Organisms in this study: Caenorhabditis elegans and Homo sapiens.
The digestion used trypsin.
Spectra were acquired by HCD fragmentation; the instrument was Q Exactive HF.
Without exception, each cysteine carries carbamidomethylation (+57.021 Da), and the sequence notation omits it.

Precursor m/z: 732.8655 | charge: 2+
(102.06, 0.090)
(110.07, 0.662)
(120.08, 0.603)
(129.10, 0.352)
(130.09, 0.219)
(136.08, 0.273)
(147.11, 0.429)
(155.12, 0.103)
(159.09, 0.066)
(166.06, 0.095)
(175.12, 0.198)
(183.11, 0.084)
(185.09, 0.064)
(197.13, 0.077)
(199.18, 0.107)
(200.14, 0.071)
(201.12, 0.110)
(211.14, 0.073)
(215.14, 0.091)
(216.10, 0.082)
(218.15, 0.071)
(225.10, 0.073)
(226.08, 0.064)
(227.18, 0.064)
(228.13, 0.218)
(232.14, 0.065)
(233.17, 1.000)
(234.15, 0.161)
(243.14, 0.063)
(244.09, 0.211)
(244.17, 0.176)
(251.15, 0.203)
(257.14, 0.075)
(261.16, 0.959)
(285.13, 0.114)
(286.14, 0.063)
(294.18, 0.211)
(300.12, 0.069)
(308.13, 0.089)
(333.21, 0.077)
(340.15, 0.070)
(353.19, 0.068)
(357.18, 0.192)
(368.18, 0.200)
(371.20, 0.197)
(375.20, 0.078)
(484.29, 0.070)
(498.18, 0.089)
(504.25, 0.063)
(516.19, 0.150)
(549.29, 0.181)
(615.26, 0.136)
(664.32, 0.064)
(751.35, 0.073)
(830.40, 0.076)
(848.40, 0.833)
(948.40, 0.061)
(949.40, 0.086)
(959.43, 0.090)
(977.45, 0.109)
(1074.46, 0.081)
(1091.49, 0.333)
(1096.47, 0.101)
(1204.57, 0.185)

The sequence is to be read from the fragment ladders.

Precursor: m/z 732.8655; charge: 2+; neutral mass: 1463.716 Da.

The y series goes from the C-terminus, and its starting value is water plus a proton (19.018):
y1 147.11: +128.09 = K
y2 234.15: +87.04 = S
y3 333.21: +99.06 = V
y5 549.29: +216.08 = tentatively D + T, or E + S, order unknown
y6 664.32: +115.03 = D
y7 751.35: +87.03 = S
y8 848.40: +97.05 = P
y9 977.45: +129.05 = E
y10 1091.49: +114.04 = N
y11 1204.57: +113.08 = L/I
Subtract the last y ion from the whole peptide (MH+): 260.15 = tentatively F + L/I, order unknown

Combined: [260.15 Da]LNEPSD[216.08 Da]VSK. These steps give only the mass of each gap. L = Leu or Ile.

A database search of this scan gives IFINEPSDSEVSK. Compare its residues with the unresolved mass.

The gap of 260.15 is IF, calculated 260.152.
The gap of 216.08 is SE, calculated 216.075.
Whole peptide: calculated 1463.714 Da, measured 1463.716.

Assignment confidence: 0.99
Labelled peaks: imm. E = 102.06 | imm. F = 120.08 | y_1-H2O = 129.10 | y_1-NH3 = 130.09 | y_1 = 147.11 | internal PS = 185.09 | internal IN-CO = 200.14 | internal NE-CO = 216.10 | internal NE-H2O = 226.08 | internal IN = 228.13 | a_2 = 233.17 | y_2 = 234.15 | internal NE = 244.09 | b_2 = 261.16 | internal PSD = 300.12 | y_3 = 333.21 | internal INE = 357.18 | internal FIN = 375.20 | internal FINE = 504.25 | internal PSDSE = 516.19 | y_5 = 549.29 | internal PSDSEV = 615.26 | y_6 = 664.32 | y_7 = 751.35 | y_8-H2O = 830.40 | y_8 = 848.40 | y_9-H2O = 959.43 | y_9 = 977.45 | y_10-NH3 = 1074.46 | y_10 = 1091.49 | y_11 = 1204.57